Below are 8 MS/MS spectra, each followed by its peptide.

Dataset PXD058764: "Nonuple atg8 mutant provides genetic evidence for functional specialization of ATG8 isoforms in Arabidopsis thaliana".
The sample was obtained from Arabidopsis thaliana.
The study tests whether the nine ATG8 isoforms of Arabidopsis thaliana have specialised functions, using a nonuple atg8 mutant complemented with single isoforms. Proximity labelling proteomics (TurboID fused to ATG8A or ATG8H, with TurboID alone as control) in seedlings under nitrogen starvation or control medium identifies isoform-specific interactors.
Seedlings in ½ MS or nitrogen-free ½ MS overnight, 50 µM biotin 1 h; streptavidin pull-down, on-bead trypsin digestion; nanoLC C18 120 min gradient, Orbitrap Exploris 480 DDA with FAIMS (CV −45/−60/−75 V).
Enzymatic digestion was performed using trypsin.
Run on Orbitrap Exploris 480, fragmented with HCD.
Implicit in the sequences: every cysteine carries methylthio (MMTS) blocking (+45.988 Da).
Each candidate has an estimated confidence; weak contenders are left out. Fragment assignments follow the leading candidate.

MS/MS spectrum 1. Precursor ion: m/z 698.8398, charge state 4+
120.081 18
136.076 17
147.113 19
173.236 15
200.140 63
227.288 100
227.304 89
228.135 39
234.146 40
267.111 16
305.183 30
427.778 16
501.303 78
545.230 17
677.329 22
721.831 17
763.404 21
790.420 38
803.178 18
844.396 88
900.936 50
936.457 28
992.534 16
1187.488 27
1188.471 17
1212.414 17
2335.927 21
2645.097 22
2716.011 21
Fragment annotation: 147.113 [y1 +K], 234.146 [y2 +S], 305.183 [y3 +A], 501.303 [y5 +PV], 763.404 [y7 +FD], 844.396 [y15++], 900.936 [y16++ +I], 936.457 [y17++ +A], 228.135 [b2 +NI], 677.329 [b6], 790.420 [b7 +I], 200.140 [a2], 120.081 [immonium F], 136.076 [immonium Y]
Interpretation: NISQYAIMAIGMQVEDHQFDPVASK (strong, 90%)
Intensity explained: 56%

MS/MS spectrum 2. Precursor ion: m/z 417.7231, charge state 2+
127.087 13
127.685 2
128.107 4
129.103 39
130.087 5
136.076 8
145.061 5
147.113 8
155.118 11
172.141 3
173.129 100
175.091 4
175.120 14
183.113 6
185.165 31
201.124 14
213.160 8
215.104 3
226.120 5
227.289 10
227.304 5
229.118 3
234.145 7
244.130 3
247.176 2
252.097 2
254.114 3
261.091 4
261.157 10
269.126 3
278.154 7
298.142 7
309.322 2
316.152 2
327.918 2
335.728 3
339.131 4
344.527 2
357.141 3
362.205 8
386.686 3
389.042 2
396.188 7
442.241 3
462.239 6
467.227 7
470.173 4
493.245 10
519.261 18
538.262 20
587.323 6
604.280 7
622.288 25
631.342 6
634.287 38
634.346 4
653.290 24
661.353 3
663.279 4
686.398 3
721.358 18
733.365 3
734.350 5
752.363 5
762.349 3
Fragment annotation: 147.113 [y1 +K], 261.157 [y2 +N], 362.205 [y3 +T], 493.245 [y4 +M], 622.288 [y5 +E], 721.358 [y6 +V], 213.160 [b2 +IV], 129.103 [y1-H2O], 130.087 [y1-NH3], 244.130 [y2-NH3], 604.280 [y5-H2O], 185.165 [a2]
Interpretation: IVEMTNK (very strong, 99%)
Intensity explained: 28%

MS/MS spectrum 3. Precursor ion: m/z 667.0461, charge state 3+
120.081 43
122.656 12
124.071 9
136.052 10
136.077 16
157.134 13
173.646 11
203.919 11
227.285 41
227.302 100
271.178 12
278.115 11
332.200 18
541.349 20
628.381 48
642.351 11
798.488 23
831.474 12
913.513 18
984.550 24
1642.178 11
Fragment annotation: 541.349 [y5], 271.178 [y5++], 628.381 [y6 +S], 798.488 [y8 +GI], 913.513 [y9 +D], 984.550 [y10 +A], 332.200 [b3 +ALF], 831.474 [b8], 157.134 [a2], 120.081 [immonium F]
Interpretation: ALFISELGALADGISPGVIR (strong, 90%)
Intensity explained: 49%
Protein: Uncharacterized protein At3g15351 (At3g15351, Q84WR6)

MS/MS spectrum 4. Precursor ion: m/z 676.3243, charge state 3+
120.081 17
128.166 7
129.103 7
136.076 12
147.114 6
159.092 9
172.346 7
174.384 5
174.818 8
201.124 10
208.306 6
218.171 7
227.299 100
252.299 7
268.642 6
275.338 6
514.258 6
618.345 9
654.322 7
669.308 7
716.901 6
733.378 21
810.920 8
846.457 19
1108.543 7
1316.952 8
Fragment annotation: 147.114 [y1 +K], 618.345 [y6], 733.378 [y7 +D], 846.457 [y8 +L], 1108.543 [y10 +CL], 201.124 [b2 +LS], 129.103 [y1-H2O], 136.076 [immonium Y], 159.092 [immonium W]
Interpretation: LSSWYQGPCLLDAVDSVK (strong, 90%)
Intensity explained: 31%

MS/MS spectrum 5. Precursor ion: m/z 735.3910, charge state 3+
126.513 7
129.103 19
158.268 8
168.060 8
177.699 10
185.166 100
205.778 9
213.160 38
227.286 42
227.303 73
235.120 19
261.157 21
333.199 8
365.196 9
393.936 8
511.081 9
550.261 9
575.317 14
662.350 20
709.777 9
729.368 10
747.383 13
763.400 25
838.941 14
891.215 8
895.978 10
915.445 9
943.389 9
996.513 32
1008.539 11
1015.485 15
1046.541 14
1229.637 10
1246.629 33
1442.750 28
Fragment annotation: 261.157 [y2 +NK], 575.317 [y6], 662.350 [y7 +S], 763.400 [y8 +T], 1246.629 [y13], 1442.750 [y15 +PV], 838.941 [y17++ +PH], 996.513 [y20++ +SDI], 213.160 [b2 +LV], 129.103 [y1-H2O], 185.166 [a2], 235.120 [int(PH)]
Interpretation: LVSDIPHPVPGDLTTSGSVANK (strong, 90%)
Intensity explained: 53%

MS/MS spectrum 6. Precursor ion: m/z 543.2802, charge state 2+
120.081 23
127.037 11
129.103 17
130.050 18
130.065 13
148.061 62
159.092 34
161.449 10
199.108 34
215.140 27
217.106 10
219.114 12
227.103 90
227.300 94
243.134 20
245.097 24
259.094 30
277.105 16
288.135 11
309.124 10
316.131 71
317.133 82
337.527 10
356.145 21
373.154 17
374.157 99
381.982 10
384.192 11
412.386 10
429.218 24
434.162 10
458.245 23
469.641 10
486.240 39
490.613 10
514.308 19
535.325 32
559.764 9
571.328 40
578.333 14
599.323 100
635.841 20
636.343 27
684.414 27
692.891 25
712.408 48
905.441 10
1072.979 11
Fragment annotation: 148.061 [y1 +E], 277.105 [y2 +E], 374.157 [y3 +P], 429.218 [b4], 486.240 [b5 +G], 599.323 [b6 +L], 712.408 [b7 +L], 130.050 [y1-H2O], 259.094 [y2-H2O], 356.145 [y3-H2O], 535.325 [b6-CH4SO], 458.245 [a5], 571.328 [a6], 684.414 [a7], 316.131 [int(PM(+15.99)A)], 373.154 [int(PM(+15.99)AG)]
Interpretation: IPM(+15.99)AGLLPEE (very strong, 99%)
Intensity explained: 48%

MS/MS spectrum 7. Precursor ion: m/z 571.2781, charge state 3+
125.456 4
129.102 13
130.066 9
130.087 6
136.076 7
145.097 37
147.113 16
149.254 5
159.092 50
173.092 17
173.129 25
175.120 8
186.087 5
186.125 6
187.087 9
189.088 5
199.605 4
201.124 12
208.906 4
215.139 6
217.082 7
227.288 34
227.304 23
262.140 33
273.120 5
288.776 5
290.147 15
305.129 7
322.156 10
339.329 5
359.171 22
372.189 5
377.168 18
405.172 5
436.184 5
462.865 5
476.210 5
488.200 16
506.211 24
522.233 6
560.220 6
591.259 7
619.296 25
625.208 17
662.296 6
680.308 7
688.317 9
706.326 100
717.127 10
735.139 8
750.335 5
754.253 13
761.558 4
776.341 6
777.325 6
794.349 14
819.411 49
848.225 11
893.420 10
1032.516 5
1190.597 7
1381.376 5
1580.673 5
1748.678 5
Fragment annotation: 147.113 [y1 +K], 262.140 [y2 +D], 377.168 [y3 +D], 189.088 [y3++], 506.211 [y4 +E], 619.296 [y5 +L], 706.326 [y6 +S], 819.411 [y7 +L], 1032.516 [y9 +NV], 1190.597 [y11 +SA], 173.092 [b2 +TA], 359.171 [b3 +W], 522.233 [b4 +Y], 680.308 [b6 +SA], 794.349 [b7 +N], 893.420 [b8 +V], 129.102 [y1-H2O], 130.087 [y1-NH3], 488.200 [y4-H2O], 688.317 [y6-H2O], 591.259 [b5-H2O], 662.296 [b6-H2O], 776.341 [b7-H2O], 777.325 [b7-NH3], 145.097 [a2], 173.129 [int(LS-CO)], 186.087 [int(AN)], 201.124 [int(LS)], 273.120 [int(SAN)], 372.189 [int(SANV)], 436.184 [int(YSAN)], 136.076 [immonium Y], 159.092 [immonium W]
Interpretation: TAWYSANVLSLEDDK (very strong, 99%)
Intensity explained: 69%

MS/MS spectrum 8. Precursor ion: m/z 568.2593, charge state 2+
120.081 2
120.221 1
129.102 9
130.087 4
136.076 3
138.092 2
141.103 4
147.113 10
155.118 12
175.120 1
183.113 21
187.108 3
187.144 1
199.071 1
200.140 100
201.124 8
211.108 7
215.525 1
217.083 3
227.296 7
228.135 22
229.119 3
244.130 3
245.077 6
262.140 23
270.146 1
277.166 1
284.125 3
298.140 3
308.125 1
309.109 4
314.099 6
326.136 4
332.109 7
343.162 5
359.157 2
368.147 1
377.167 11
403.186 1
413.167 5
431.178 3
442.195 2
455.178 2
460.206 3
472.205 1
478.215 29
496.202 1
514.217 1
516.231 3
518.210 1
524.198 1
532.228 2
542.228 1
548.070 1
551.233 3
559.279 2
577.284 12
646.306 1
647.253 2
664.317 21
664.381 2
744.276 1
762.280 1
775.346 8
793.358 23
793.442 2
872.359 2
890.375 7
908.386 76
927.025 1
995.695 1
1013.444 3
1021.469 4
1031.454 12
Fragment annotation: 147.113 [y1 +K], 262.140 [y2 +D], 377.167 [y3 +D], 478.215 [y4 +T], 577.284 [y5 +V], 664.317 [y6 +S], 793.358 [y7 +E], 908.386 [y8 +D], 1021.469 [y9 +L], 228.135 [b2 +NL], 343.162 [b3 +D], 472.205 [b4 +E], 129.102 [y1-H2O], 130.087 [y1-NH3], 244.130 [y2-H2O], 359.157 [y3-H2O], 460.206 [y4-H2O], 559.279 [y5-H2O], 646.306 [y6-H2O], 775.346 [y7-H2O], 890.375 [y8-H2O], 211.108 [b2-NH3], 326.136 [b3-NH3], 455.178 [b4-NH3], 200.140 [a2], 183.113 [int(VT-H2O)], 187.108 [int(SV)], 199.071 [int(ES-H2O)], 201.124 [int(VT)], 217.083 [int(ES)], 229.119 [int(LD)], 245.077 [int(DE)], 314.099 [int(DES-H2O)], 332.109 [int(DES)], 403.186 [int(SVTD)], 431.178 [int(DESV)]
Interpretation: NLDESVTDDK (very strong, 99%)
Intensity explained: 82%